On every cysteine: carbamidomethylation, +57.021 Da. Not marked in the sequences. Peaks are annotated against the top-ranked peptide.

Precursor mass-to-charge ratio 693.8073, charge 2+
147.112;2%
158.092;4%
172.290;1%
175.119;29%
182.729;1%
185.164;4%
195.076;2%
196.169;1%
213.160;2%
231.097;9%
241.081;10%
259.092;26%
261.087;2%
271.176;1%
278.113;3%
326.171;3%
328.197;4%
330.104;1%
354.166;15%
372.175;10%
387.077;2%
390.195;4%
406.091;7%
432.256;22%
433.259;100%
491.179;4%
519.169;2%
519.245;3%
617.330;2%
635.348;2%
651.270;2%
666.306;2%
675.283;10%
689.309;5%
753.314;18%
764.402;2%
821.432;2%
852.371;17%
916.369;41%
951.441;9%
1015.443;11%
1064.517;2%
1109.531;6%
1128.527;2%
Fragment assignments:
y1	147.112
y3	390.195
y4	519.245
y6	753.314
y7	916.369
y8	1015.443
y9	1128.527
b2	259.092
b3	372.175
y6-CH4SO	689.309
y7-CH4SO	852.371
y8-CH4SO	951.441
b2-H2O	241.081
b3-H2O	354.166
a2	231.097
Best match: EEIVYSM(ox)ENEK (prob. 99%)
Elemental formula: C58H91N13O24S
Theoretical neutral mass: 1385.6021 Da
Precursor error: -1.5 ppm
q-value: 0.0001
Residues whose order the peaks leave open: S6-M7, N9-E10

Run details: Sample source (organism): Caenorhabditis elegans. Sample details: material: whole worm lysate, RNA bait pulldown; time: gravid adult; medium: NGM plates with E. coli HB101. Cleavage enzyme: trypsin. Data were collected on Q Exactive. These are deconvoluted peaks, so an ion of higher charge, the precursor included, can appear at its 1+ m/z.